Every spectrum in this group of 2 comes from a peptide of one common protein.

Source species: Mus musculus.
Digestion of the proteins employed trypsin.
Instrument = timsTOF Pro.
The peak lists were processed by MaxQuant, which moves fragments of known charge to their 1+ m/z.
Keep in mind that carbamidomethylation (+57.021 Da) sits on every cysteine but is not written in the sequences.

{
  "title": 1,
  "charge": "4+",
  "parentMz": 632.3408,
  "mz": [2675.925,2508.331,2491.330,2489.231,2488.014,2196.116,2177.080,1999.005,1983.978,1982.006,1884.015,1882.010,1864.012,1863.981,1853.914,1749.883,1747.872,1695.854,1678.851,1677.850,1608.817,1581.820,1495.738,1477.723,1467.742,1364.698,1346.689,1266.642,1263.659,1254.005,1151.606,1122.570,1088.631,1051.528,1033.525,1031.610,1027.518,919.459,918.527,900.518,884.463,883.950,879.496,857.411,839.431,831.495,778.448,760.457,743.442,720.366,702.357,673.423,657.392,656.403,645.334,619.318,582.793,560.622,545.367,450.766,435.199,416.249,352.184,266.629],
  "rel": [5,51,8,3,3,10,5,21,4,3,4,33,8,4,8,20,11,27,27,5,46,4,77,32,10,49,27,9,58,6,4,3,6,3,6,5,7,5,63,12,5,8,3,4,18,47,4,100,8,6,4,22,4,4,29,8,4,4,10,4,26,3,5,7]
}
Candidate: RDYPLPDVAHVTMLSASQK[+86.0368]ALK [90%]
Marked peaks: b4++ = 266.629 | y7++ = 416.249 | b3 = 435.199 | y8-H2O++ = 450.766 | y4 = 545.367 | b10++ = 582.793 | int PDVAHV = 619.318 | b5 = 645.334 | y5-NH3 = 656.403 | y5 = 673.423 | y6 = 760.457 | y7 = 831.495 | b15-H2O++ = 839.431 | b7 = 857.411 | b16++ = 883.950 | y16-NH3++ = 884.463 | y8-H2O = 900.518 | y8 = 918.527 | b9 = 1027.518 | y9 = 1031.610 | b11 = 1263.659 | b12-H2O = 1346.689 | b12 = 1364.698 | a13 = 1467.742 | b13-H2O = 1477.723 | b13 = 1495.738 | b14 = 1608.817 | b15-H2O = 1677.850 | b15 = 1695.854 | b16-NH3 = 1749.883 | b17 = 1853.914 | y17-H2O = 1864.012 | y17 = 1882.010 | b19 = 2196.116

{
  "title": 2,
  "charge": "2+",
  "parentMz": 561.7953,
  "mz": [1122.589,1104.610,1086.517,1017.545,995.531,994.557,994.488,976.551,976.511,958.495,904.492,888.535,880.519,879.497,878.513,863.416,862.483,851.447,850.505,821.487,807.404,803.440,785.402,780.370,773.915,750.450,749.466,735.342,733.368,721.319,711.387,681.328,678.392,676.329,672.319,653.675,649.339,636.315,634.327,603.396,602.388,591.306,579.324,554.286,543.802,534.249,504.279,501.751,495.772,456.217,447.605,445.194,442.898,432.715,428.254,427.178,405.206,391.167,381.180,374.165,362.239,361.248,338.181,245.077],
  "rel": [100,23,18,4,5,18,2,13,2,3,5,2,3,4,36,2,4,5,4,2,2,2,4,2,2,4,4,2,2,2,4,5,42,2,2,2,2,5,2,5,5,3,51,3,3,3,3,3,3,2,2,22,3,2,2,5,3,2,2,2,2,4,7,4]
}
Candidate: DEK[+72.0211]VQLYR [90%]
Marked peaks: b2 = 245.077 | y2 = 338.181 | b3-H2O = 427.178 | b3 = 445.194 | y7++ = 504.279 | y4 = 579.324 | b5 = 672.319 | y5 = 678.392 | b6 = 785.402 | y6 = 878.513

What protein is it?
Cytochrome c oxidase subunit 4 isoform 1, mitochondrial (Cox4i1, P19783).

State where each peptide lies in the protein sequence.
RDYPLPDVAHVTMLSASQKALK (42-63), DEKVQLYR (76-83).

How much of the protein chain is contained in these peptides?
18% of the sequence (30 out of 169 residues).